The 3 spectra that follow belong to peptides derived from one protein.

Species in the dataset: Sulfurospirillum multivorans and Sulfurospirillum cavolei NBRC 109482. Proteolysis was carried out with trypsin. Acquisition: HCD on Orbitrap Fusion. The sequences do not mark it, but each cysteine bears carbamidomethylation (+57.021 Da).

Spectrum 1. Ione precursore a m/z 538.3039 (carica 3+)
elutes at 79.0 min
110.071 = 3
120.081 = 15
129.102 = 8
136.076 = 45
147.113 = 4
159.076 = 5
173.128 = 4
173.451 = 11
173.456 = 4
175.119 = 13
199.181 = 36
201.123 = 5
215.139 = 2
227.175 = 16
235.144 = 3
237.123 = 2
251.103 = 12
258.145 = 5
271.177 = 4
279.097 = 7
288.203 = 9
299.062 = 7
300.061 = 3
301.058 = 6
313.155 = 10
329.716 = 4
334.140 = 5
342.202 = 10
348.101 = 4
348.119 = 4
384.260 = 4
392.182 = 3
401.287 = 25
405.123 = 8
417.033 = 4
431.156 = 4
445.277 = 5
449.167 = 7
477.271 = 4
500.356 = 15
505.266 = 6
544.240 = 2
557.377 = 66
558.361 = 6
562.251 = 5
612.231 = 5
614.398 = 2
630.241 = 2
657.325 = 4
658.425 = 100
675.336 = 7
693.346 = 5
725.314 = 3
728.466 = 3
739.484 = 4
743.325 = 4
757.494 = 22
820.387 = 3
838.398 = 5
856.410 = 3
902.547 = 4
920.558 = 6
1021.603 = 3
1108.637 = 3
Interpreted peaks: 136.076 [immonium Y], 159.076 [TG internal], 173.128 [VT-CO internal], 175.119 [y1+], 199.181 [a2+], 201.123 [VT internal], 227.175 [b2+], 251.103 [YS internal], 258.145 [VTG internal], 271.177 [y2-NH3+], 279.097 [DY internal], 288.203 [y2+], 329.716 [y6++], 342.202 [b3+], 384.260 [y3-NH3+], 392.182 [IDY internal], 401.287 [y3+], 477.271 [a4+], 500.356 [y4+], 505.266 [b4+], 557.377 [y5+], 658.425 [y6+], 675.336 [b6-H2O+], 693.346 [b6+], 739.484 [y7-H2O+], 757.494 [y7+], 838.398 [b7-H2O+], 856.410 [b7+], 902.547 [y8-H2O+], 920.558 [y8+], 1021.603 [y9+], 1108.637 [y10+]
Assignment: LIDYSTYVTGVLLR
Confidence: firm, 99%

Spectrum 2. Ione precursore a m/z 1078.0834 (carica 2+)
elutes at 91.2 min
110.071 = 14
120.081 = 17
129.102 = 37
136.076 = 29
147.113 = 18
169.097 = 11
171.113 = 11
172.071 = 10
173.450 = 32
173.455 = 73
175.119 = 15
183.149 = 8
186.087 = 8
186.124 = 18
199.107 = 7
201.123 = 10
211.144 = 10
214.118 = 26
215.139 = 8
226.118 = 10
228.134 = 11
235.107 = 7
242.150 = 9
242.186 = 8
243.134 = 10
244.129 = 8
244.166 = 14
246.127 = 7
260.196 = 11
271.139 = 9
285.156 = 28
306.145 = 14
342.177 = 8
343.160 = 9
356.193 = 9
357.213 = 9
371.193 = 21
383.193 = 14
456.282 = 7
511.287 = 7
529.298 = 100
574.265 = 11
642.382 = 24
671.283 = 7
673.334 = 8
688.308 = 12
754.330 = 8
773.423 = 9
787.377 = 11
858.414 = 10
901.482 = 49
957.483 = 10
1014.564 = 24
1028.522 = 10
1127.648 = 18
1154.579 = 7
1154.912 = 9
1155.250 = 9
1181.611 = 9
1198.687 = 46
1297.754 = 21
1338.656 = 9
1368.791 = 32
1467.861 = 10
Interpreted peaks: 129.102 [y1-H2O+], 147.113 [y1+], 171.113 [VA internal], 183.149 [LP-CO internal], 186.087 [GQ internal], 186.124 [a2+], 211.144 [LP internal], 214.118 [b2+], 242.150 [VAA internal], 242.186 [y2-H2O+], 260.196 [y2+], 285.156 [b3+], 356.193 [b4+], 357.213 [y3-H2O+], 383.193 [LPGD internal], 511.287 [y5-H2O+], 529.298 [y5+], 642.382 [y6+], 671.283 [b7-NH3+], 688.308 [b7+], 773.423 [y7+], 787.377 [b8+], 858.414 [b9+], 901.482 [y9+], 957.483 [b10+], 1014.564 [y10+], 1028.522 [b11+], 1127.648 [y11+], 1198.687 [y12+], 1297.754 [y13+], 1368.791 [y14+], 1467.861 [y15+]
Assignment: NVAAGQM[+15.9949]VAVALIGAMLPGDLK
Confidence: firm, 99%

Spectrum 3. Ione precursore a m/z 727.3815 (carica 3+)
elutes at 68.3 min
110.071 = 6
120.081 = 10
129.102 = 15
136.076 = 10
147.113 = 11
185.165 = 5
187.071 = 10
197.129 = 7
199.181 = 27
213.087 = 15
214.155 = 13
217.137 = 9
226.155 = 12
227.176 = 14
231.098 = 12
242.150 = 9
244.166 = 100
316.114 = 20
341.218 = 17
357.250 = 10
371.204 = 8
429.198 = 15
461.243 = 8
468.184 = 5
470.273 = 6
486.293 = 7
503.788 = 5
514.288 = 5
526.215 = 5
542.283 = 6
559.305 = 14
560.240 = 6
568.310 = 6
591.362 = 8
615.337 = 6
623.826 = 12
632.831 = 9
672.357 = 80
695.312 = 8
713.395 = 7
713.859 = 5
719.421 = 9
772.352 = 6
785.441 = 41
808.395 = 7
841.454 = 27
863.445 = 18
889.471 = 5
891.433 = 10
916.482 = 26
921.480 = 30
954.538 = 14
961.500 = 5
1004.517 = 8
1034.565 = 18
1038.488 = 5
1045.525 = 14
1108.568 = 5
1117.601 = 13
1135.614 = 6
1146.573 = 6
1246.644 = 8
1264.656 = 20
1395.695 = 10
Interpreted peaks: 110.071 [immonium H], 129.102 [y1-H2O+], 147.113 [y1+], 187.071 [GE internal], 199.181 [a2+], 213.087 [TE-H2O internal], 226.155 [y2-H2O+], 227.176 [b2+], 231.098 [TE internal], 244.166 [y2+], 316.114 [GEE internal], 341.218 [b3+], 357.250 [y3+], 429.198 [IGEE internal], 461.243 [b8++], 468.184 [HQSD internal], 486.293 [y4+], 559.305 [b10-H2O++], 568.310 [b10++], 591.362 [b5+], 615.337 [y5+], 623.826 [b11-H2O++], 632.831 [b11++], 672.357 [y6+], 719.421 [b6+], 785.441 [y7+], 916.482 [y8+], 921.480 [b8+], 1034.565 [b9+], 1045.525 [y9+], 1117.601 [b10-H2O+], 1135.614 [b10+], 1146.573 [y10+], 1246.644 [b11-H2O+], 1264.656 [b11+], 1395.695 [b12+]
Assignment: IINIHQSDLTEMIGEEIPK
Confidence: firm, 99%
Probably co-isolated: QIVIPDSPEFVLGASGVVSHK/3 at m/z 727.06, with 242.150 [b2+], 371.204 [y3+], 470.273 [y4+], 713.395 [y7+], 841.454 [y9+], 954.538 [y10+]

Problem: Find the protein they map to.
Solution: Phenylalanine--tRNA ligase beta subunit (pheT, A0AA86DXI8, Sulfurospirillum multivorans).

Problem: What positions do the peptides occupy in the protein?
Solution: NVAAGQMVAVALIGAMLPGDLK (82-103), LIDYSTYVTGVLLR (254-267), IINIHQSDLTEMIGEEIPK (395-413).

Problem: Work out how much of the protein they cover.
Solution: The covered part amounts to 55 of 779 residues (7%).